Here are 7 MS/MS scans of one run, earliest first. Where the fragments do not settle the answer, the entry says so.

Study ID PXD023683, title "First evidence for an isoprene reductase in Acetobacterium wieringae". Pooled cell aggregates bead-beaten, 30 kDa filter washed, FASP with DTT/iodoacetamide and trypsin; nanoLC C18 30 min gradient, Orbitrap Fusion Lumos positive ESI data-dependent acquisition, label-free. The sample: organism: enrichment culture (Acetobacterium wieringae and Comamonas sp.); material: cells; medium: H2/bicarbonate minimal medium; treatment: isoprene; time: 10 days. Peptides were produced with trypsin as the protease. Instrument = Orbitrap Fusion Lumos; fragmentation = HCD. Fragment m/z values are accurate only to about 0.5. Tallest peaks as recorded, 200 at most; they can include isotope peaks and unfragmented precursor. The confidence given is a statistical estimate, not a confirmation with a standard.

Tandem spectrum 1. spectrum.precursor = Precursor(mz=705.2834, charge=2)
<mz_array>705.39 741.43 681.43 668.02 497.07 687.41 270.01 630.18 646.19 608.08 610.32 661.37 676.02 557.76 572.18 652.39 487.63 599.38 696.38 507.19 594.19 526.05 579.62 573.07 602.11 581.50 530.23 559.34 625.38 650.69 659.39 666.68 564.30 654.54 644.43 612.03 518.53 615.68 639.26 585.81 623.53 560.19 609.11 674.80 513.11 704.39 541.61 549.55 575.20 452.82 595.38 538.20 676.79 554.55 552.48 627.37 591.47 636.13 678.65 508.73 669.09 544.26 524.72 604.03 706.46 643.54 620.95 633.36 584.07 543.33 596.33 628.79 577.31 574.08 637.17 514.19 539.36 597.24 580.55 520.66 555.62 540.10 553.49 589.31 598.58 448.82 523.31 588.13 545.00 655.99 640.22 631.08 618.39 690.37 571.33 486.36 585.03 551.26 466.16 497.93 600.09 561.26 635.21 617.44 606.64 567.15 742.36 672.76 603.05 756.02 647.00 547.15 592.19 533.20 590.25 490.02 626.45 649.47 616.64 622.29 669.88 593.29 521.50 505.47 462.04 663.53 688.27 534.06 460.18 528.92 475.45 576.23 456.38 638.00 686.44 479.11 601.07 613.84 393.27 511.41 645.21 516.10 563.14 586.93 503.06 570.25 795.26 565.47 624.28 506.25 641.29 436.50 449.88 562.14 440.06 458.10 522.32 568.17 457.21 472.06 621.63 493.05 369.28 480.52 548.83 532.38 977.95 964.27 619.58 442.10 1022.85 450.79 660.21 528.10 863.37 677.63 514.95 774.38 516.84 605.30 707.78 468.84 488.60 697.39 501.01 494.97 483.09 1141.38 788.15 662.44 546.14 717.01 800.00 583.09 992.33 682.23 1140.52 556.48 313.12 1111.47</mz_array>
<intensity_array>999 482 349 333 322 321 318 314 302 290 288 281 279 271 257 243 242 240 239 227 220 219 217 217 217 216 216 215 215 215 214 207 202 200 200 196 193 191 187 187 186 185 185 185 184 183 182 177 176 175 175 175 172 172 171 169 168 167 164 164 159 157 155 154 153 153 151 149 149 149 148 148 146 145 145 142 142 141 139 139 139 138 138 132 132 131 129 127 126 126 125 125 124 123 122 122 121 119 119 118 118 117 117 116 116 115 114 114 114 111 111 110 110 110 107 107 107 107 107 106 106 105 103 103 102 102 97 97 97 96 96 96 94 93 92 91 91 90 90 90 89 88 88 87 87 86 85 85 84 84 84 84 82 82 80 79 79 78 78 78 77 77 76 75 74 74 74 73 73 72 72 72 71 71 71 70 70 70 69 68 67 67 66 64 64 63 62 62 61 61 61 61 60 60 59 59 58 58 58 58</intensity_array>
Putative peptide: unidentified

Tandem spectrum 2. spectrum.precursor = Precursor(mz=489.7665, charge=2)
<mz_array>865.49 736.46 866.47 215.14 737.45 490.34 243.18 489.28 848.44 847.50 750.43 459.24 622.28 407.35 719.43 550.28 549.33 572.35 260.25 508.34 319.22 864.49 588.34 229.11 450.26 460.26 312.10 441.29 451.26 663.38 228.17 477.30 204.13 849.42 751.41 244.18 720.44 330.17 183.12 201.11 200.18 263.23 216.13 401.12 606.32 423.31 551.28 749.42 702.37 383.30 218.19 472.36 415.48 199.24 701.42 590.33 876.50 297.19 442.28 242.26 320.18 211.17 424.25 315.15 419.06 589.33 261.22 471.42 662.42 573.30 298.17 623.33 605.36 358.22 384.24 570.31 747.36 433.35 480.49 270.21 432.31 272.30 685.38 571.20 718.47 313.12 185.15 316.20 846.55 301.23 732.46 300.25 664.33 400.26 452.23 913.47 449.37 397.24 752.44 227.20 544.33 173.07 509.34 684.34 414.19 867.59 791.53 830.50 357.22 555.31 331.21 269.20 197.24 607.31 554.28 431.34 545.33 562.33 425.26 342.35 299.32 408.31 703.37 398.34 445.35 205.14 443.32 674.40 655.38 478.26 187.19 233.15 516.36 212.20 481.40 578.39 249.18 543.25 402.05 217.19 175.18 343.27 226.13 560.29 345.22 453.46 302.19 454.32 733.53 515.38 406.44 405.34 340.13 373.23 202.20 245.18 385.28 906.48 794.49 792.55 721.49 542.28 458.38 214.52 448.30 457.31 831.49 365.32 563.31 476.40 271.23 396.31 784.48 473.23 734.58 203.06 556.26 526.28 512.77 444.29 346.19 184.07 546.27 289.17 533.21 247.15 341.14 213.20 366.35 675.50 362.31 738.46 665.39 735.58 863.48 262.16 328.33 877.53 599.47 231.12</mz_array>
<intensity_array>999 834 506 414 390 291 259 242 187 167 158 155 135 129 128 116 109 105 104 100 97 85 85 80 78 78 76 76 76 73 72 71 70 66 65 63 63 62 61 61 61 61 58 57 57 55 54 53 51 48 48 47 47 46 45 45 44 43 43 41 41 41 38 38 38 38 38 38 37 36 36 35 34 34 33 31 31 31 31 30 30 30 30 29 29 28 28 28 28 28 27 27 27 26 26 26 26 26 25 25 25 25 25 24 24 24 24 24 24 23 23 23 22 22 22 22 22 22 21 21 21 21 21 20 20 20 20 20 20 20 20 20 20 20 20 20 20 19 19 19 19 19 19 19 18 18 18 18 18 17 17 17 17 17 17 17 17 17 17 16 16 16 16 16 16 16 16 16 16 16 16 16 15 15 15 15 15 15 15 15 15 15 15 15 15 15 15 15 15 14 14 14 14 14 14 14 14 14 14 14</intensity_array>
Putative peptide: IENNTFIK
Estimated confidence: 90%
Ions assigned: a2 at 215.14, b2 at 243.18, y2 at 260.25, b3 at 357.22, y3 at 407.35, y3 13C at 408.31, y4 at 508.34, y4 13C at 509.34, b5-18 at 554.28, b5-17 at 555.31, b5 at 572.35, b5 13C at 573.30, y5 at 622.28, y5 13C at 623.33, b6-18 at 701.42, b6-17 at 702.37, b6-17 13C at 703.37, y6-18 at 718.47, b6 at 719.43, b6 13C at 720.44, y6 at 736.46, y6 13C at 737.45, y7-18 at 847.50, y7-17 at 848.44, y7-17 13C at 849.42, y7 at 865.49, y7 13C at 866.47

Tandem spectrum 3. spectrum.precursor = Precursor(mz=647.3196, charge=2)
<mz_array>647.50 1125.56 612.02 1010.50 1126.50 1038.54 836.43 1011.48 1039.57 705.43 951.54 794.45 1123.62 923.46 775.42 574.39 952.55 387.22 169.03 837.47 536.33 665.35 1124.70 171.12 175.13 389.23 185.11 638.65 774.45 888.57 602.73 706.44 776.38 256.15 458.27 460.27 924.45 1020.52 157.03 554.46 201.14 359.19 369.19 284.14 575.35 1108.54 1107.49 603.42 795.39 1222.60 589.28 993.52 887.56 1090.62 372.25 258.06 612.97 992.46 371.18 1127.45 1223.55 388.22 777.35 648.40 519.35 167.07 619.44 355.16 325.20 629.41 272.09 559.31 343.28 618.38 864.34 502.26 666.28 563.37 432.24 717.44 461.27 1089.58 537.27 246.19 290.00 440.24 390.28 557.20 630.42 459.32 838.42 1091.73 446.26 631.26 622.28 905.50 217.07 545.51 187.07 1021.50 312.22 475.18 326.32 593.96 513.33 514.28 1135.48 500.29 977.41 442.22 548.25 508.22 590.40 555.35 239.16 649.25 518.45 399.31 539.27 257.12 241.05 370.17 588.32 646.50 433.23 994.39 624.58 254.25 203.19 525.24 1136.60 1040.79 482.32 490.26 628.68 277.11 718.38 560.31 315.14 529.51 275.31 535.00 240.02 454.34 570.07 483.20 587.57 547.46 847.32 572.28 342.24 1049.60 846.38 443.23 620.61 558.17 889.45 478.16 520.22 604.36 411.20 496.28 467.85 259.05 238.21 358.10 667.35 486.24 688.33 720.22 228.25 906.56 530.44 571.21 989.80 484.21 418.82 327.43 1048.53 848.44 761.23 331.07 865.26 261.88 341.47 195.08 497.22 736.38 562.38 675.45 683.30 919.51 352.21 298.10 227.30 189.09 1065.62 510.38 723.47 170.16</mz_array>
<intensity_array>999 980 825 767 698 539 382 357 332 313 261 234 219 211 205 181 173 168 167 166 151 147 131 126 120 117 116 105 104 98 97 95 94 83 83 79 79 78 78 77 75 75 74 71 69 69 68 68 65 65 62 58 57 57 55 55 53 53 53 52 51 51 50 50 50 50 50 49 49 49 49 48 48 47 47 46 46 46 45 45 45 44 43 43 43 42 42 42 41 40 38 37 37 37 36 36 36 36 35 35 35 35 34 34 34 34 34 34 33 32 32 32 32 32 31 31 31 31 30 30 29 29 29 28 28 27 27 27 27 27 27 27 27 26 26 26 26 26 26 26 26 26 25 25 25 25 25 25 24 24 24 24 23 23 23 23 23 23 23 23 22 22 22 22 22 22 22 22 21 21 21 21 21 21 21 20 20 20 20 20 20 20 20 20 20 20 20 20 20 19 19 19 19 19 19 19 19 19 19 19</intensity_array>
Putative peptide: GIISEEEFNQK
Estimated confidence: 99%
Ions assigned: b2 at 171.12, a3 at 256.15, y2 at 275.31, b3 at 284.14, a4 at 343.28, y3 at 389.23, y3 13C at 390.28, b5-18 at 482.32, b5 at 500.29, y4 at 536.33, y4 13C at 537.27, b6 at 629.41, precursor-18(2+) at 638.65, y5 at 665.35, y5 13C at 666.28, y6 at 794.45, y6 13C at 795.39, y7 at 923.46, y7 13C at 924.45, y8-18 at 992.46, y8 at 1010.50, y8 13C at 1011.48, y9 at 1123.62, y9 13C at 1124.70

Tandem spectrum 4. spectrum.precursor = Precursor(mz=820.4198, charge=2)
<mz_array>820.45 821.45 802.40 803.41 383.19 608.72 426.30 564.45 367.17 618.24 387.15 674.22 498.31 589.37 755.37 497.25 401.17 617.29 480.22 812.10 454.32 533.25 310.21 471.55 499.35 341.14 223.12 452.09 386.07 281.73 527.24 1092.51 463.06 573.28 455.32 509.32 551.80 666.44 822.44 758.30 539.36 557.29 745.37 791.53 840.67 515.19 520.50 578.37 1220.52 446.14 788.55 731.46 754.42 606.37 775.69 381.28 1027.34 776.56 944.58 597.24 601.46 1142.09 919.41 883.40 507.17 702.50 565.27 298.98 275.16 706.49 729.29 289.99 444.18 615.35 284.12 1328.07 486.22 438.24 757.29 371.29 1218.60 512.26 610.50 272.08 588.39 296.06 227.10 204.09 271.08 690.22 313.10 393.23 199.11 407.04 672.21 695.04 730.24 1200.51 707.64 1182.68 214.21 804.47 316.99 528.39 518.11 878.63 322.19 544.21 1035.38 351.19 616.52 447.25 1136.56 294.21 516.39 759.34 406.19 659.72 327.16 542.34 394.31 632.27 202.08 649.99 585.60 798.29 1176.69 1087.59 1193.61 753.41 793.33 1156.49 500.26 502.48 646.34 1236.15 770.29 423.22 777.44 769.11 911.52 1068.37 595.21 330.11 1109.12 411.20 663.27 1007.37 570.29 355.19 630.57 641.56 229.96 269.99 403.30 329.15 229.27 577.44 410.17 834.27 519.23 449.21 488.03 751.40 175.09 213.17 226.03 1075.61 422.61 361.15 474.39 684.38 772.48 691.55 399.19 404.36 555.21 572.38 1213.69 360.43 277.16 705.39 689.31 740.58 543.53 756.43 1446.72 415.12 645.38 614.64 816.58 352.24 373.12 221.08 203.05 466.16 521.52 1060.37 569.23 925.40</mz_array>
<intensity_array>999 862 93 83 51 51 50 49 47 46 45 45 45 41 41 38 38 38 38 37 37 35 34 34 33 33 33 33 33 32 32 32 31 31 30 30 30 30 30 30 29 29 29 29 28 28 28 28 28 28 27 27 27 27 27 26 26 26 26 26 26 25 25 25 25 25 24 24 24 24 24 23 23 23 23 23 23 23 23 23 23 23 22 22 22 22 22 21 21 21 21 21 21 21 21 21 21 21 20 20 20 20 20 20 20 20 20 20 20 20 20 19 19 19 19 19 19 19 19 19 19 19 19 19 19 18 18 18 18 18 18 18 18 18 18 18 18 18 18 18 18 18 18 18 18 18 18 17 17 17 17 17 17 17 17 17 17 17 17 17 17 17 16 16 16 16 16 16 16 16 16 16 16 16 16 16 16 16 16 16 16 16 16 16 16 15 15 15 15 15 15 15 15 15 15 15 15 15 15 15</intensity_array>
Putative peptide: no peptide assigned

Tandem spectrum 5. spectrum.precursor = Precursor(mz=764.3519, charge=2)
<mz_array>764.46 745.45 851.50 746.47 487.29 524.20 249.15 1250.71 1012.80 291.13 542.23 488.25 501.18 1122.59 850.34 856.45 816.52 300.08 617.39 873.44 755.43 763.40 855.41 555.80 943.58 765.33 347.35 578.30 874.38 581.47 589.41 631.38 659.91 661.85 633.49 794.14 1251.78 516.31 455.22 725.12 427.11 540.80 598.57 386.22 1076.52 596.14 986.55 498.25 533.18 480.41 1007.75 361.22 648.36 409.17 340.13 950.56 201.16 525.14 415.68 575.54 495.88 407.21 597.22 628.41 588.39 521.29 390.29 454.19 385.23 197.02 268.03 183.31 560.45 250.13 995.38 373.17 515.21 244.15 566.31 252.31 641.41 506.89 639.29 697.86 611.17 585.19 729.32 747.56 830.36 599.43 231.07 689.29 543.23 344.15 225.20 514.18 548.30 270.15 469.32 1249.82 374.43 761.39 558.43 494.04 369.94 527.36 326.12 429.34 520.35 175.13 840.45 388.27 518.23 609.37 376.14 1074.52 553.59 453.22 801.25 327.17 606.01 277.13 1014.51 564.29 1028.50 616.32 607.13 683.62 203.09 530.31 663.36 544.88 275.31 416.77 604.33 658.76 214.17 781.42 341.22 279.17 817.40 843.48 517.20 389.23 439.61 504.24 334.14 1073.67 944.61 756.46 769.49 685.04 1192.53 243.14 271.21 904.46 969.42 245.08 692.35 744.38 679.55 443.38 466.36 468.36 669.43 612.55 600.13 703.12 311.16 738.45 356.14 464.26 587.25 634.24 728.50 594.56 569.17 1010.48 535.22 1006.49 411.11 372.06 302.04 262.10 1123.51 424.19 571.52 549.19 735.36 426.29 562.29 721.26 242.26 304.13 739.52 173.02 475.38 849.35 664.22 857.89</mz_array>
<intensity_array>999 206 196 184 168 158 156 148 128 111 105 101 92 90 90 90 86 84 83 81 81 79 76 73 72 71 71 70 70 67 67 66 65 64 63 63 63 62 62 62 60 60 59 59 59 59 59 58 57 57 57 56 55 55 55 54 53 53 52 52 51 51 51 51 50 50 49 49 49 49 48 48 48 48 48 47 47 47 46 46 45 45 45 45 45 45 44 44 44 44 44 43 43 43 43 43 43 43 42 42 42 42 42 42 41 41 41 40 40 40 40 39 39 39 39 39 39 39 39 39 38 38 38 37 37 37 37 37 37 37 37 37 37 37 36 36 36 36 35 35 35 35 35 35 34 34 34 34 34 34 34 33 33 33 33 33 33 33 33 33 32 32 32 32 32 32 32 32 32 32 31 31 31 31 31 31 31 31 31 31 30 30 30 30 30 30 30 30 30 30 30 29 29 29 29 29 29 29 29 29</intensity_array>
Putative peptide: [Gln->pyro-Glu]-QIDDSIQGAYYSGK
Estimated confidence: 99%
Ions assigned: b2 at 225.20, y3 at 291.13, b3 at 340.13, y4 at 454.19, b4 at 455.22, b5-18 at 524.20, b5 at 542.23, b5 13C at 543.23, y5 at 617.39, y7 at 745.45, precursor-18(2+) at 755.43, b8 at 840.45, y8 at 873.44, y9 at 986.55, y10 at 1073.67, b10 at 1074.52

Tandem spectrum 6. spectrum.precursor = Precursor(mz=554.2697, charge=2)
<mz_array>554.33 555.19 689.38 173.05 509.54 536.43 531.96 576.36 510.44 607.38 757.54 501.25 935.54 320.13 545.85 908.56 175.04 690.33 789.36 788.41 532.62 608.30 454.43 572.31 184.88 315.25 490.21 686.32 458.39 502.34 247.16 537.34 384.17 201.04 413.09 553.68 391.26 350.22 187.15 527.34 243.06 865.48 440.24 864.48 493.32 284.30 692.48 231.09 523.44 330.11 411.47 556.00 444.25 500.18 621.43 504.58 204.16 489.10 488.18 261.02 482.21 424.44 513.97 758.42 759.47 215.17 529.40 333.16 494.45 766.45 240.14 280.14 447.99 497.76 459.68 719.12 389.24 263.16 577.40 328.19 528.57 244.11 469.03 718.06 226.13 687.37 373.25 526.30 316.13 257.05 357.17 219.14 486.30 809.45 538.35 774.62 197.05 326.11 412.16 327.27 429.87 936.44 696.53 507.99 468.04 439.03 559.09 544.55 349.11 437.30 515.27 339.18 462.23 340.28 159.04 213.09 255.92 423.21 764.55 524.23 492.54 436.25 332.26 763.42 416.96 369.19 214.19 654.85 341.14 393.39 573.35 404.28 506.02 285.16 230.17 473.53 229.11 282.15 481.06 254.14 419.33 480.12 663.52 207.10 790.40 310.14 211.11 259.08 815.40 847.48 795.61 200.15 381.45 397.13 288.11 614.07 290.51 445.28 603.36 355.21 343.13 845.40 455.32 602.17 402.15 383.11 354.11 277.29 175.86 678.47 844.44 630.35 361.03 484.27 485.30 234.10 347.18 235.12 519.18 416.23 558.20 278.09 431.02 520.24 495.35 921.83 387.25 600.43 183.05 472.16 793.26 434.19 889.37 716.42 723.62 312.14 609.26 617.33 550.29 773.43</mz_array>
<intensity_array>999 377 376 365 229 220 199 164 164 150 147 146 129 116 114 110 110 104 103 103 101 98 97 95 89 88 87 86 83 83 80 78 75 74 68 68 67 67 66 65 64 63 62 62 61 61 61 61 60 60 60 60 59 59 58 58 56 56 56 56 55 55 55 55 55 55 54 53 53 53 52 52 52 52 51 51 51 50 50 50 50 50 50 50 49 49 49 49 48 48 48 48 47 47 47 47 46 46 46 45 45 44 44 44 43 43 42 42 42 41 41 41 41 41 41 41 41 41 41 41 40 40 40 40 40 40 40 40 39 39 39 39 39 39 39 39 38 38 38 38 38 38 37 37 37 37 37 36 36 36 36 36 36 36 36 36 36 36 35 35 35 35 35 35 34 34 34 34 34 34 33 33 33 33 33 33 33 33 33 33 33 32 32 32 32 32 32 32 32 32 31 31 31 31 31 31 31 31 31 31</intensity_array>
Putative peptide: not identified

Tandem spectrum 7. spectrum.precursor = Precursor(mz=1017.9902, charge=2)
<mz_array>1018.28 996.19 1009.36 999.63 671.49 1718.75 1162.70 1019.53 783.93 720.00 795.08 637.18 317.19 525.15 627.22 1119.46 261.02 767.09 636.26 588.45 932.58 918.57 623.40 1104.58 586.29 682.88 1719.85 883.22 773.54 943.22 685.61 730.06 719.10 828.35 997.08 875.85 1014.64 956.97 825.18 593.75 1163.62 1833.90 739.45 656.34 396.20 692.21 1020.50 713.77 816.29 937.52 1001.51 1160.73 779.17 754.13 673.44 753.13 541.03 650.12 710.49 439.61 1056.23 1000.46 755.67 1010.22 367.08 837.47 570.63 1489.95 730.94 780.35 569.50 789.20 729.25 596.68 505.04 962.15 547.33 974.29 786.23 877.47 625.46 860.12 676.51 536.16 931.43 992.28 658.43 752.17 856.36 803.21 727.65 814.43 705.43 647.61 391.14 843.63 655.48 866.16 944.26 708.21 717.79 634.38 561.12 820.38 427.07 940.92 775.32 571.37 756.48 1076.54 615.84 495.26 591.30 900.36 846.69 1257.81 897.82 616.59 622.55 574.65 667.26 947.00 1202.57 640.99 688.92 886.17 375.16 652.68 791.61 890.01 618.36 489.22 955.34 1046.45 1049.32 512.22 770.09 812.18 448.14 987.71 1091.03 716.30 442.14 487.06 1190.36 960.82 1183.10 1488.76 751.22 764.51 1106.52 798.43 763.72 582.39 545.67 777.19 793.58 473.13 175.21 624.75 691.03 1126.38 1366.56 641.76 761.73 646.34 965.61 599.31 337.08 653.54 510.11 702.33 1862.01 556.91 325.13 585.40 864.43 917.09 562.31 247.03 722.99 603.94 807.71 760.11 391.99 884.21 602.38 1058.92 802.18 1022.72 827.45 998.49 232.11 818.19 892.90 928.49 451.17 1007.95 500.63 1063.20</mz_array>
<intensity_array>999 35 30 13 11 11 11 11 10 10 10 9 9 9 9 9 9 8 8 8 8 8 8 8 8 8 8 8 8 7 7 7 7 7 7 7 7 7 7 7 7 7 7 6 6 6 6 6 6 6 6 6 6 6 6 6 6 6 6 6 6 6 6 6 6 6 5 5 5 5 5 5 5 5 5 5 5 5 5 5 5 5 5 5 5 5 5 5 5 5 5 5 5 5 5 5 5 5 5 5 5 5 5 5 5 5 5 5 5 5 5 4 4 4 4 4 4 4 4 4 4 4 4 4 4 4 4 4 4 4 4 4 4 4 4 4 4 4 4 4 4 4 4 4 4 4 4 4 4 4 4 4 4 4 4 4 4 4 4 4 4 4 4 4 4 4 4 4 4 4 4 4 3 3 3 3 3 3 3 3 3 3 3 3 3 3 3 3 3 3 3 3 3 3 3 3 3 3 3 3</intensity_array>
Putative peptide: not identified